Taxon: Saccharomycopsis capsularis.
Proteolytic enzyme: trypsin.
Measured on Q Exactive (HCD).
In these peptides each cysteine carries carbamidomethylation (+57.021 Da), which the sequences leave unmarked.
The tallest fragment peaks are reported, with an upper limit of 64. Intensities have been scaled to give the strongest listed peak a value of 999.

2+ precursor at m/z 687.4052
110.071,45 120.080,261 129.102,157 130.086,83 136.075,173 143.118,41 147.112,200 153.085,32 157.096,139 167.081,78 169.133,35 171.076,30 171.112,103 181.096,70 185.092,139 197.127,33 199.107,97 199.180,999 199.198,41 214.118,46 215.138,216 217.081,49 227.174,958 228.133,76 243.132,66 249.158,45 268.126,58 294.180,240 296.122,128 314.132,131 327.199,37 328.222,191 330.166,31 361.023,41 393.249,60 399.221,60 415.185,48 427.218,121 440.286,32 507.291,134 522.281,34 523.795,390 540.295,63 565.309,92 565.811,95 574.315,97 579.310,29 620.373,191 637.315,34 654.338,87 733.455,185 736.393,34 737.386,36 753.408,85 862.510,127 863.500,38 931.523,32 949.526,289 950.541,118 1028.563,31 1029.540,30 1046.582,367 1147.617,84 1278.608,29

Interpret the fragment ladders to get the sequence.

Precursor neutral mass is 1372.796 Da (m/z 687.4052, charge state 2+).

Series: y; read from: C-terminus; start: water plus a proton (19.018):
y1 147.112: +128.094 = K
y2 294.180: +147.068 = F
y3 393.249: +99.069 = V
y4 507.291: +114.042 = N
y5 620.373: +113.082 = L/I
y6 733.455: +113.082 = L/I
y7 862.510: +129.055 = E
y8 949.526: +87.016 = S
y9 1046.582: +97.056 = P
y10 1147.617: +101.035 = T
MH+ - last y ion: 226.19 = maybe L/I + L/I

The b-ion series, read from the N-terminus, with a start of 1.007 (one proton):
b2 227.174: +226.167 = maybe L/I + L/I
b3 328.222: +101.048 = T

These steps get as far as <gap 226.167>TPSELLNVFK, leaving the gaps open. Mass does not tell L from I, so L stands for either.

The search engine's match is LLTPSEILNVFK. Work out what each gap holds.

LL weighs 226.168, for the gap of 226.167.
Peptide mass: 1372.797 Da (calculated).

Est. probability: 99%
What each peak is:
120.080: Imm-F
129.102: y1-H2O
130.086: y1-NH3
147.112: y1
157.096: PS-CO internal
167.081: PS-H2O internal
171.112: TP-CO internal
181.096: TP-H2O internal
185.092: PS internal
197.127: LT-H2O internal
199.107: TP internal
199.180: a2
214.118: NV internal
215.138: LT internal
217.081: SE internal
227.174: b2
228.133: LN internal
243.132: EI internal
294.180: y2
296.122: PSE-H2O internal
314.132: PSE internal
327.199: LNV internal
328.222: b3
330.166: SEI internal
393.249: y3
399.221: LTPS internal
427.218: PSEI internal
440.286: ILNV internal
507.291: y4
523.795: y9 2+
565.309: y10-H2O 2+
565.811: y10-NH3 2+
574.315: y10 2+
620.373: y5
654.338: PSEILN internal
733.455: y6
862.510: y7
931.523: y8-H2O
949.526: y8
1028.563: y9-H2O
1046.582: y9
1147.617: y10